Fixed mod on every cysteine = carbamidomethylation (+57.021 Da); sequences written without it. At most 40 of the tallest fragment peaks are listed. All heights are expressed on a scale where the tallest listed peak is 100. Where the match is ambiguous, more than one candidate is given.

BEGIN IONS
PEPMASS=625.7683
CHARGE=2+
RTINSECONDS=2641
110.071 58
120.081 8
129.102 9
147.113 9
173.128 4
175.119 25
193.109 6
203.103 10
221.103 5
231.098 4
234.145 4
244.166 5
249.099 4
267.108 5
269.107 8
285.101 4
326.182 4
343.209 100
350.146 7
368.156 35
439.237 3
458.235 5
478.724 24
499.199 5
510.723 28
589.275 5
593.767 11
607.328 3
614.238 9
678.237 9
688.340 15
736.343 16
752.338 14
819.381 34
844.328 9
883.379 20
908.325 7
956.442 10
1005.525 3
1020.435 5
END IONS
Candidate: TEHMFM[+15.9949]DPAR
Confidence in the match: 55%
Other possibilities: TEHM[+15.9949]FMDPAR [45%]
The site of the modification is ambiguous.
Taxon: Dehalobacter restrictus
Measured neutral mass: 1249.522 Da
Peak identities, assuming the first: 175.119 y1 +R; 343.209 y3 +PA; 458.235 y4 +D; 752.338 y6 +FM[+15.9949]; 883.379 y7 +M; 1020.435 y8 +H; 510.723 y8^2; 231.098 b2 +TE; 368.156 b3 +H; 499.199 b4 +M; 908.325 b7 +FM[+15.9949]D; 326.182 y3-NH3; 688.340 y6-CH4SO; 819.381 y7-CH4SO; 956.442 y8-CH4SO; 478.724 y8-CH4SO^2; 350.146 b3-H2O; 844.328 b7-CH4SO; 203.103 a2; 593.767 parent-CH4SO^2; 249.099 internal EH-H2O; 267.108 internal EH; 269.107 internal HM; 110.071 H immonium; 120.081 F immonium

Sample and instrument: The sample derives from Dehalobacter restrictus. enzyme=trypsin. How were the spectra acquired? On Orbitrap Exploris 480, using HCD.